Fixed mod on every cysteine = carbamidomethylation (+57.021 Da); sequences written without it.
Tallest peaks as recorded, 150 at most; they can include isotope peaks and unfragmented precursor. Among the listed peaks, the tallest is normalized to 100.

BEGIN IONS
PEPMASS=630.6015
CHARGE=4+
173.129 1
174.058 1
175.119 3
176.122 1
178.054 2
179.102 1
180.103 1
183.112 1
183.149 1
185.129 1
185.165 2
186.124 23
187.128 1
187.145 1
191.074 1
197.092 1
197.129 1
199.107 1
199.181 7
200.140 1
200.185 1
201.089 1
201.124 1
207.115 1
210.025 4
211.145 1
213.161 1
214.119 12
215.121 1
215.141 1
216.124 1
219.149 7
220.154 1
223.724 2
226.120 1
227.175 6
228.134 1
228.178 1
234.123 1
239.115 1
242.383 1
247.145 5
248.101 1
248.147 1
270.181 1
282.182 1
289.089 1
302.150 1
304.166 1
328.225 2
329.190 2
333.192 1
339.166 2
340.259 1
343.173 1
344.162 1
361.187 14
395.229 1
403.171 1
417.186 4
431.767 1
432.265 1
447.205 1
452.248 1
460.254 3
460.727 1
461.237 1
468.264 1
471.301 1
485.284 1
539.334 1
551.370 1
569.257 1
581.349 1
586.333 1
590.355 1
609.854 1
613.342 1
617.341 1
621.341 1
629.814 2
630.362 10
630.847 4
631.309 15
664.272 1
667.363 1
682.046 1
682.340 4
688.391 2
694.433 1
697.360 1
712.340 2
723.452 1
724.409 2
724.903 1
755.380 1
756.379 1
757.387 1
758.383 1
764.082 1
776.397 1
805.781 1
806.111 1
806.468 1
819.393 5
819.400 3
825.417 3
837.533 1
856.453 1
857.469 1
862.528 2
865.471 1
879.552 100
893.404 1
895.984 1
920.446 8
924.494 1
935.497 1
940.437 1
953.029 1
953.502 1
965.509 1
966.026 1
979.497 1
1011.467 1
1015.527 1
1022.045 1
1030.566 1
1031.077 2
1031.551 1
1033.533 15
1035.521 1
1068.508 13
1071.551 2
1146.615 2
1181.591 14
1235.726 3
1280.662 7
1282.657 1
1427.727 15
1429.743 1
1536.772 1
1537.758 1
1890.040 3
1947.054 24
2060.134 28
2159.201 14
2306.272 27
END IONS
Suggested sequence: NVFVIGATNRPDQIDPAILRPGR
Posterior probability: 0.90
Mods: none
Theoretical neutral mass: 2518.3768 Da
Precursor error: +0.0 ppm
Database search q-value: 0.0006
Source protein: Cell division control protein 48 (CDC48, P25694)
Neutral mass: 2518.377 Da
Stretches of unproven order: N1-V2, A7-R10, P11-D12, Q13-D15, P16-R20, P21-G22
Assigned peaks:
* 879.55 = y8
* 2060.13 = y19
* 2306.27 = y21
* 1947.05 = y18
* 186.12 = a2
* 361.19 = b3
* 2159.20 = y20
* 214.12 = b2
* 219.15 = int(VF-CO)
* 199.18 = int(IL-CO)
* 227.18 = int(IL)
* 247.15 = int(VF)
* 175.12 = y1
* 460.25 = b4
* 1235.73 = y11
* 1890.04 = y17
* 862.53 = y8-NH3
* 185.17 = int(VI-CO)
* 329.19 = y3
* 1031.08 = y19(2+) isotope
* 724.41 = y13(2+)
* 187.13 = a2 isotope
* 965.51 = y18-NH3(2+)
* 1030.57 = y19(2+)
* 581.35 = y5-NH3
* 694.43 = y6-NH3
* 344.16 = b3-NH3
* 213.16 = int(VI)
* 270.18 = int(VIG)
* 609.85 = y11-NH3(2+)
* 200.19 = int(IL-CO) isotope
* 282.18 = int(PAI)
* 431.77 = y8-NH3(2+)
* 343.17 = b3-H2O
* 569.26 = int(PDQID)
* 185.13 = int(AI)
* 228.18 = int(IL) isotope
* 220.15 = int(VF-CO) isotope
* 215.12 = b2 isotope
* 176.12 = y1 isotope
* 333.19 = a3
* 667.36 = y12-NH3(2+)
* 551.37 = int(PAILR)
* 468.26 = y4-NH3
* 197.09 = b2-NH3
* 248.15 = int(VF) isotope

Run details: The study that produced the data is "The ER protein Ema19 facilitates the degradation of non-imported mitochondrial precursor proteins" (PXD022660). The study covers Chlamydomonas reinhardtii and Saccharomyces cerevisiae. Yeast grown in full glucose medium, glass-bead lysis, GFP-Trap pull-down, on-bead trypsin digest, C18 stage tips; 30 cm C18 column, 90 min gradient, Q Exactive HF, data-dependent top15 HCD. Sample details: material: cell lysate; medium: full medium with 2% glucose; extract: GFP-Trap co-immunoprecipitation, on-bead tryptic digest. The protein sample was treated with trypsin for digestion. Spectrometer: Q Exactive HF. The software merged each recognised isotope cluster into one peak at charge 1.